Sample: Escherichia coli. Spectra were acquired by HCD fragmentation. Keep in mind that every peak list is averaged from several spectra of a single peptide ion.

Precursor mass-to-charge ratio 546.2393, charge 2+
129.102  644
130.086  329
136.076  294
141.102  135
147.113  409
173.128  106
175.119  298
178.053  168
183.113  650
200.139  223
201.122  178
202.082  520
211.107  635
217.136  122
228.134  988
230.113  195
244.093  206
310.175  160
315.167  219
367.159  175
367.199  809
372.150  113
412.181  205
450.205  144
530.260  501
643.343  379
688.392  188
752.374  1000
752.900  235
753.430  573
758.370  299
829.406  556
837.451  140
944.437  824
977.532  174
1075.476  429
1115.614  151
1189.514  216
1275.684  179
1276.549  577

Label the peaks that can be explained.
y1-H2O = 129.102, y1-NH3 = 130.086, immonium Y = 136.076, y1 = 147.113, y2 = 310.175, y3 = 367.199, y4 = 530.260, y5 = 643.343, y6 = 758.370, y7 = 829.406, y8 = 944.437

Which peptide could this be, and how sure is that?
M[Oxidation]DADLYGYK [99%]

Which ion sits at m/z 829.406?
m/z 829.406 represents y7, namely the last 7 residues (ADLYGYK), charge 1+.

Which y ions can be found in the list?
y1, y2, y3, y4, y5, y6, y7 and y8.